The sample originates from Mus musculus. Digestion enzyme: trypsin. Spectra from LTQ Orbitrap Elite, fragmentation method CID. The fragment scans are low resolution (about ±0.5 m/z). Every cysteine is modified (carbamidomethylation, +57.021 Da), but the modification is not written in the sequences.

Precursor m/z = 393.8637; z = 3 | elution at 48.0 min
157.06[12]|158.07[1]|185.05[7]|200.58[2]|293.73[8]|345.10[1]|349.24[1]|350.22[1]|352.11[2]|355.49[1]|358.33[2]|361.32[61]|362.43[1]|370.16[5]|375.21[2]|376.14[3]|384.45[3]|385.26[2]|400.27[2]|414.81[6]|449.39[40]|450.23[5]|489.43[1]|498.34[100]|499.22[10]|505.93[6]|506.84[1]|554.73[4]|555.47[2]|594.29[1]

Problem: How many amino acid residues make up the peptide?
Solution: 10 residues.

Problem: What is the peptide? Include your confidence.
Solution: AIS(+79.97)LEGEPRK (99%)

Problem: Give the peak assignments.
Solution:
157.06,a2
185.05,b2
293.73,y5^2+
358.33,y6^2+
361.32,precursor-H3PO4^3+
414.81,y7^2+
449.39,y8-H3PO4^2+
498.34,y8^2+
505.93,y9-H3PO4^2+
554.73,y9^2+

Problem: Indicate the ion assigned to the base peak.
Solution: The ion y8^2+ gives the peak at m/z 498.34; it corresponds to the last 8 residues (SLEGEPRK), charge 2+.

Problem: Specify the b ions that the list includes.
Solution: b2.